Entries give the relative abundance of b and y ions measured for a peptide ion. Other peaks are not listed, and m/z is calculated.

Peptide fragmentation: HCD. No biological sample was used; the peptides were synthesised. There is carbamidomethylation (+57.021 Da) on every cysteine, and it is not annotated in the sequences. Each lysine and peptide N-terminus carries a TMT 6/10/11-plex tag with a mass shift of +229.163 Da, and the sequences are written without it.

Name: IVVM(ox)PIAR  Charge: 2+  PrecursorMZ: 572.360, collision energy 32
175.12 100 y1
246.16 6 y2
343.25 93 b1
442.32 52 b2
456.29 22 y4
603.33 4 y5
688.43 59 b4
702.40 12 y6
801.47 30 y7
898.56 8 b6

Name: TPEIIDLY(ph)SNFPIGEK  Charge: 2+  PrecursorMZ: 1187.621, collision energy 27
331.22 100 b1
376.28 67 y1
505.32 12 y2
557.31 23 b3
562.34 47 y3
670.40 44 b4
772.48 93 y5
783.48 46 b5
898.51 64 b6
919.55 24 y6
1011.59 18 b7
1022.52 36 y15^2
1120.62 23 y8
1254.62 13 b8
1363.65 24 y9
1455.70 9 b10
1476.73 34 y10
1591.76 25 y11
1602.77 24 b11
1704.84 17 y12
1812.90 12 b13

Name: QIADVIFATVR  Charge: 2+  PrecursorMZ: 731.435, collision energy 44
175.12 100 y1
274.19 11 y2
358.23 99 b1
375.24 9 y3
446.27 11 y4
471.31 26 b2
542.35 12 b3
593.34 10 y5
657.38 84 b4
706.42 8 y6
756.45 57 b5
805.49 43 y7
869.53 32 b6
920.52 6 y8
991.56 13 y9
1016.60 6 b7
1087.63 4 b8
1104.64 12 y10

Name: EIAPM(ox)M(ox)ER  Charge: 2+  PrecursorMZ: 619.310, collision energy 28
175.12 60 y1
304.16 11 y2
359.21 75 b1
472.30 40 b2
543.33 100 b3
695.29 16 y5
766.32 17 y6
787.42 16 b5
879.41 15 y7
1063.50 12 b7

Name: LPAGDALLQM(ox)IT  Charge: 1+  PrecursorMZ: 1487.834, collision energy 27
343.25 24 b1
380.18 1 y3
440.31 2 b2
508.24 2 y4
511.34 13 b3
568.37 4 b4
621.33 3 y5
683.39 80 b5
734.41 2 y6
754.43 28 b6
805.45 2 y7
867.51 70 b7
977.50 3 y9
980.60 100 b8
1108.66 86 b9
1145.59 98 y11
1255.69 55 b10
1368.78 94 b11

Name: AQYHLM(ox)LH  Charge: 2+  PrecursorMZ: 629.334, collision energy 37
156.08 100 y1
269.16 22 y2
301.21 8 b1
365.20 78 b4^2
416.20 7 y3
421.74 38 b5^2
429.27 25 b2
495.26 33 b6^2
529.28 3 y4
551.80 2 b7^2
592.33 48 b3
666.34 1 y5
729.39 47 b4
842.47 22 b5
989.51 5 b6
1102.59 2 b7

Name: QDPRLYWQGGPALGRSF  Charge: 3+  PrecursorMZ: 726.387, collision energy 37
120.08 2 immonium F
166.09 2 y1
253.12 3 y2
358.23 9 b1
363.71 1 b4^2
466.24 3 y4
473.26 100 b2
579.32 1 y5
650.36 1 y6
658.85 1 b8^2
687.36 1 b9^2
715.87 3 b10^2
726.41 22 b4
747.41 2 y7
799.92 3 b12^2
804.44 3 y8
852.95 86 y15^2
861.46 7 y9
989.52 4 y10
1175.60 3 y11
1338.66 2 y12
1451.74 2 y13

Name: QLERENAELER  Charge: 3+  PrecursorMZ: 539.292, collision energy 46
175.12 100 y1
304.16 9 y2
358.23 54 b1
378.73 5 b4^2
417.25 22 y3
443.25 4 b5^2
471.31 27 b2
500.27 14 b6^2
508.76 4 y8^2
535.79 8 b7^2
546.29 10 y4
573.28 1 y9^2
617.33 10 y5
629.82 2 y10^2
656.86 2 b9^2
731.37 17 y6
860.41 10 y7
1016.51 5 y8
1199.62 3 b8
1258.64 2 y10

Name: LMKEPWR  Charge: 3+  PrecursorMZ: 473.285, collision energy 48
175.12 100 y1
343.25 50 b1
361.20 7 y2
416.28 41 b3^2
458.25 56 y3
474.29 24 b2
480.80 23 b4^2
538.30 4 y6^2
587.29 4 y4

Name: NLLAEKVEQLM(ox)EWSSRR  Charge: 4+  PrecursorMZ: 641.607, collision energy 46
166.11 7 y2^2
175.12 91 y1
209.63 7 y3^2
253.15 6 y4^2
331.22 3 y2
344.21 63 b1
346.19 29 y5^2
410.71 6 y6^2
418.25 6 y3
457.30 95 b2
505.28 15 y4
564.36 100 b6^2
570.38 65 b3
613.90 41 b7^2
641.42 47 b4
678.42 68 b8^2
691.36 11 y5
742.45 49 b9^2
770.46 37 b5
798.99 9 b10^2
820.41 6 y6

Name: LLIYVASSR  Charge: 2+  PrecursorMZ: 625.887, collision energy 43
175.12 67 y1
262.15 11 y2
343.25 98 b1
349.18 12 y3
420.22 13 y4
456.34 86 b2
519.29 12 y5
569.42 100 b3
682.35 26 y6
732.49 75 b4
795.44 28 y7
831.55 23 b5
902.59 8 b6
908.52 38 y8